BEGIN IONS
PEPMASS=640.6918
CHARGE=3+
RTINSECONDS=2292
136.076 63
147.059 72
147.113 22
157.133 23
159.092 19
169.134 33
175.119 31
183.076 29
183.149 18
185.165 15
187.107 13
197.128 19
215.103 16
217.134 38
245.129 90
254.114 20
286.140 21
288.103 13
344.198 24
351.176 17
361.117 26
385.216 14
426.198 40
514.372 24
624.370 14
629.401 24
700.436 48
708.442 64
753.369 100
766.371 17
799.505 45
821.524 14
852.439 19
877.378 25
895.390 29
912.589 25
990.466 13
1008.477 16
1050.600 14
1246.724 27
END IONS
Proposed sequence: GGHVINDDSILVADILIR
Confidence: 90%
Molecular formula: C84H142N24O27 | Theoretical neutral mass: 1919.0476 Da | Precursor mass error: +3.1 ppm | Explained intensity: 27% | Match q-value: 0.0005 | Taxon: Trichuris suis | Precursor neutral mass: 1919.054 Da | Residues the ladder does not order: G1-V4, I5-S9
Fragment assignments:
mz,ion
175.119,y1
514.372,y4
629.401,y5
700.436,y6
799.505,y7
912.589,y8
351.176,b4
895.390,b9
1008.477,b10
877.378,b9-H2O
990.466,b10-H2O
286.140,int. VAD

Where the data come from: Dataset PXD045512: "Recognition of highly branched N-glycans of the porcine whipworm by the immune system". organism=Trichuris suis. The peptides come from proteins digested with trypsin. Measured on Q Exactive.